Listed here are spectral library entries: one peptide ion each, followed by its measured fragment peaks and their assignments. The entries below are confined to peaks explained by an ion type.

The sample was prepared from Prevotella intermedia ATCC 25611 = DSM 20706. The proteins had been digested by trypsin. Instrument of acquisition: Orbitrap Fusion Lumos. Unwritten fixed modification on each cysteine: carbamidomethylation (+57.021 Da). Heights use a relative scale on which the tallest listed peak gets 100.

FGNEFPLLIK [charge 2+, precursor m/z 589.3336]
<peaks>
* 86.096|4 Imm-L/I
* 87.055|5 Imm-N
* 120.080|100 Imm-F
* 129.102|5 y1-H2O
* 130.086|7 y1-NH3
* 147.112|15 y1
* 172.071|4 internal GN
* 177.102|14 a2
* 183.149|2 internal PL-CO
* 205.097|20 b2
* 211.144|8 internal PL
* 216.098|7 internal NE-CO
* 226.082|4 internal NE-H2O
* 244.092|10 internal NE
* 260.197|13 y2
* 292.213|3 y5^2+
* 301.114|5 internal GNE
* 319.140|14 b3
* 324.228|19 internal PLL
* 358.212|3 internal FPL
* 373.151|2 internal NEF-H2O
* 373.280|14 y3
* 391.160|3 internal NEF
* 420.188|5 a4
* 431.155|7 b4-NH3
* 437.312|9 internal PLLI
* 448.182|8 b4
* 471.296|7 internal FPLL
* 486.364|5 y4
* 578.222|2 b5-NH3
* 580.823|2 precursor-NH3^2+
* 583.417|68 y5
* 730.485|39 y6
* 805.382|2 b7
* 841.516|5 y7-H2O
* 859.527|17 y7
* 956.544|5 y8-NH3
* 973.569|15 y8
* 1030.591|37 y9
</peaks>
Posterior probability: 99%

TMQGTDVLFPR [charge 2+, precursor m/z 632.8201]
<peaks>
* 101.071|24 Imm-Q
* 104.052|5 Imm-M
* 120.080|22 Imm-F
* 175.119|12 y1
* 186.087|8 internal QG
* 205.100|74 a2
* 233.095|20 b2
* 233.165|7 internal LF-CO
* 255.145|6 y2-NH3
* 260.106|7 internal MQ
* 261.159|5 internal LF
* 272.172|36 y2
* 361.153|6 b3
* 419.240|31 y3
* 507.772|41 y9-H2O^2+
* 532.325|37 y4
* 623.816|4 precursor-H2O^2+
* 746.419|26 y6
* 847.467|18 y7
* 886.477|7 y8-H2O
* 904.488|100 y8
* 1014.535|17 y9-H2O
* 1015.523|35 y9-NH3
* 1032.546|66 y9
</peaks>
Posterior probability: 99%